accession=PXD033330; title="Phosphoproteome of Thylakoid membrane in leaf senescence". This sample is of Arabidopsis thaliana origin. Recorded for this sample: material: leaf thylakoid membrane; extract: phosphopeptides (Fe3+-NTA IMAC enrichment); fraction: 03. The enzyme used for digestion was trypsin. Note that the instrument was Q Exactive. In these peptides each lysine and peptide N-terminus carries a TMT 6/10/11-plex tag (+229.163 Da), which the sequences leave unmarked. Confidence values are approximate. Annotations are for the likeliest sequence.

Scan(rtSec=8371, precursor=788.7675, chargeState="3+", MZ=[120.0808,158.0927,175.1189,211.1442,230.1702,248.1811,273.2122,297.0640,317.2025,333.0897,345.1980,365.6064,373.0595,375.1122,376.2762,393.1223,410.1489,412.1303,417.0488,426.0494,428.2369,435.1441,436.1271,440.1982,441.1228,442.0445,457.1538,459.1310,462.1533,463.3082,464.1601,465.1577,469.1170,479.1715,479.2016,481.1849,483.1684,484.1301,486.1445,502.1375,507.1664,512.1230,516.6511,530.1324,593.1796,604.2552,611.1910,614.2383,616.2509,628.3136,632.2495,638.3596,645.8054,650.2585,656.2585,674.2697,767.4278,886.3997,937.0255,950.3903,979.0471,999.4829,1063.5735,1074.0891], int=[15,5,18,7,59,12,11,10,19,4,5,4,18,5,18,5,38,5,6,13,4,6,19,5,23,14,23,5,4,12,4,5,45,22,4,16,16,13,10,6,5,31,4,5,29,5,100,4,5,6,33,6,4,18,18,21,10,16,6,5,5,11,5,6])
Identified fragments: 376.2762 [y1 +K]; 463.3082 [y2 +S]; 937.0255 [y14^2]; 345.1980 [b1 +D]; 950.3903 [b6]; 428.2369 [b2-CH4SO]; 628.3136 [b4-CH4SO]; 886.3997 [b6-CH4SO]; 999.4829 [b7-CH4SO]; 317.2025 [a1]; 767.4278 [precursor-CH4SO^3]; 230.1702 [tag ion]
Proposed sequence: DM[+15.9949]AEEELIILRDEVSK (70%)
Observed mass: 2363.281 Da